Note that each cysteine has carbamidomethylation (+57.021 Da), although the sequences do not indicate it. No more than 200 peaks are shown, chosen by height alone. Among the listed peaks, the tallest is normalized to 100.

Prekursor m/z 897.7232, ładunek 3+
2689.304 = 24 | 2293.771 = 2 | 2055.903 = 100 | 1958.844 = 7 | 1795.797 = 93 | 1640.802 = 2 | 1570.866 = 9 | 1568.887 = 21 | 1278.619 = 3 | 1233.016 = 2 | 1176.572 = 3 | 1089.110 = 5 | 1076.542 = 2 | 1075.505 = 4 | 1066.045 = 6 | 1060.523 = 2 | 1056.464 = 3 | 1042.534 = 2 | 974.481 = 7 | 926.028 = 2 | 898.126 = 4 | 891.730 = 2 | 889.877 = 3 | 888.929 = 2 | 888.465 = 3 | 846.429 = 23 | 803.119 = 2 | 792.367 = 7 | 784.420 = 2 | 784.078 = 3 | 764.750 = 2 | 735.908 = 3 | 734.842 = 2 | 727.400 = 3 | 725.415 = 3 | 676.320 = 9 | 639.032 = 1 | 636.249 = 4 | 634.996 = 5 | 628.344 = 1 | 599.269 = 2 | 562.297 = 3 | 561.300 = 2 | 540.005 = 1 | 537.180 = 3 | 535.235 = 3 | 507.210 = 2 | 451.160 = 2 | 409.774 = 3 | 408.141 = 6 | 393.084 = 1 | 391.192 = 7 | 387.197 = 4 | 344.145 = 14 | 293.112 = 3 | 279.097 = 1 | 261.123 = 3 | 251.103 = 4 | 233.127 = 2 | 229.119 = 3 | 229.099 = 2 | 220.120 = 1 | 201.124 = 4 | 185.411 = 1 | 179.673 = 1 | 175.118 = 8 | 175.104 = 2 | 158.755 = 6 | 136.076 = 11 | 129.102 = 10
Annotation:
- 175.118: y1 +R
- 387.197: y3 +PD
- 725.415: y6 +PKL
- 1060.523: y9 +GDY
- 734.842: y13^2
- 792.367: y14^2 +D
- 1795.797: y16 +PD
- 1958.844: y17 +Y
- 2055.903: y18 +P
- 229.119: b2 +VE
- 344.145: b3 +D
- 507.210: b4 +Y
- 636.249: b5 +E
- 1042.534: y9-18
- 889.877: y16-17^2
- 201.124: a2
- 891.730: prec-18^3
- 233.127: int. PY-28
- 251.103: int. DY-28
- 261.123: int. PY
- 279.097: int. DY
- 293.112: int. YE
- 408.141: int. EDY
- 537.180: int. EDYE
- 136.076: imm(Y)
Candidates: {"VEDYEPYPDDGMGYGDYPKLPDR": "99%"}
Mods: none
Error: -0.2 ppm
Matched intensity: 59%
Backbone bonds with an ion: 12 of 22
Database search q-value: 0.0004
Protein match: NADH dehydrogenase [ubiquinone] 1 beta subcomplex subunit 8, mitochondrial (NDUFB8, O95169)

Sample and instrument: Biological source: Homo sapiens. The sample: strain: HCT116; material: cells; treatment: DSP crosslinking; extract: immunoprecipitation, on-bead tryptic digest. Digestion protease: trypsin. The data come from Q Exactive Plus. These are deconvoluted peaks, so an ion of higher charge, the precursor included, can appear at its 1+ m/z.